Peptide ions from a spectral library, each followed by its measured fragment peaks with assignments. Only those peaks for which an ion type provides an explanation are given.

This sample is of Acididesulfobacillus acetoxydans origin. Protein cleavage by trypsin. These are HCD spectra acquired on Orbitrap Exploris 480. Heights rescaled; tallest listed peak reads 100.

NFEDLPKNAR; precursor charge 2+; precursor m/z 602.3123
120.08;18 [immonium F]
175.12;10 [y1]
234.12;66 [a2]
262.12;33 [b2]
360.20;8 [y3]
391.16;12 [b3]
392.15;9 [int(FED)]
407.24;7 [y7^2]
462.75;8 [y8-H2O^2]
471.76;15 [y8^2]
488.29;7 [y4]
489.16;6 [b4-NH3]
506.19;20 [b4]
545.29;24 [y9^2]
568.32;6 [y5-NH3]
585.35;100 [y5]
593.80;18 [precursor-NH3^2]
698.43;40 [y6]
813.46;49 [y7]
924.50;6 [y8-H2O]
942.51;70 [y8]
Confidence: 99%

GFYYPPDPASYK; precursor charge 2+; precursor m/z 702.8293
120.08;7 [immonium F]
129.10;100 [y1-H2O]
136.08;67 [immonium Y]
147.11;8 [y1]
177.10;8 [a2]
205.10;9 [b2]
368.16;24 [b3]
437.72;21 [y8^2]
565.30;22 [y5]
777.38;14 [y7]
874.44;80 [y8]
1037.50;8 [y9]
Confidence: 99%

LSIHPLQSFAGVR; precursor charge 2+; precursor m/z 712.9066
110.07;38 [immonium H]
120.08;4 [immonium F]
175.12;4 [y1]
201.13;3 [b2]
223.16;3 [int(IH-CO)]
235.12;5 [int(HP)]
251.15;4 [int(IH)]
338.18;3 [int(SIH)]
423.27;16 [a4]
451.27;18 [b4]
487.78;5 [y9^2]
547.30;12 [y10-H2O^2]
556.31;17 [y10^2]
636.35;4 [y6]
656.37;3 [y12^2]
703.91;3 [precursor-H2O^2]
764.41;5 [y7]
877.49;7 [y8]
957.52;2 [y9-NH3]
974.55;100 [y9]
1111.61;8 [y10]
Confidence: 99%